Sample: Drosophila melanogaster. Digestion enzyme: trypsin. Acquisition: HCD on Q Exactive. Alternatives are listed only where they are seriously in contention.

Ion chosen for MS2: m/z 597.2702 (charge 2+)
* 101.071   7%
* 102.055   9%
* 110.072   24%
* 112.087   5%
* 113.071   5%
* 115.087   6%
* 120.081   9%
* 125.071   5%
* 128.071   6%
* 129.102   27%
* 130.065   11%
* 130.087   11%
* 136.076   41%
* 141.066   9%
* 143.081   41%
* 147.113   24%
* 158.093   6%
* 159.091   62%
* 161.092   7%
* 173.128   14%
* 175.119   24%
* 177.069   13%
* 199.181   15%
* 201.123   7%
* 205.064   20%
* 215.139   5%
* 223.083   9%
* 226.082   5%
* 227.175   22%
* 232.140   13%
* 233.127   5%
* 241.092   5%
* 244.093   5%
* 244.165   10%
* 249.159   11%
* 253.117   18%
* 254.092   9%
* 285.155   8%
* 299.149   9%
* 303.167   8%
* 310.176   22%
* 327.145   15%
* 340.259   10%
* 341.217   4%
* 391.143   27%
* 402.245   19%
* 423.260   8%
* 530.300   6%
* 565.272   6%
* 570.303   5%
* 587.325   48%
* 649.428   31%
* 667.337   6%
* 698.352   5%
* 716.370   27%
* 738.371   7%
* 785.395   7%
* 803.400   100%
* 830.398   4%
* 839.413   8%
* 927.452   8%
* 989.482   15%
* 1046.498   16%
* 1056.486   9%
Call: M(ox)GWSEGQGLGR (0.99)
Mods: oxidation on M1 | Elemental formula: C49H76N16O17S | Calculated mass: 1192.5295 Da | Precursor error: -3.1 ppm | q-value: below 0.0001
Fragment annotation: 175.119 = y1 | 232.140 = y2 | 402.245 = y4 | 530.300 = y5 | 587.325 = y6 | 716.370 = y7 | 803.400 = y8 | 989.482 = y9 | 1046.498 = y10 | 205.064 = b2 | 391.143 = b3 | 158.093 = y1-NH3 | 570.303 = y6-NH3 | 698.352 = y7-H2O | 785.395 = y8-H2O | 141.066 = b2-CH4SO | 327.145 = b3-CH4SO | 177.069 = a2 | 565.272 = parent-CH4SO²⁺ | 101.071 = immonium Q | 102.055 = immonium E | 112.087 = immonium R-NH3 | 159.091 = immonium W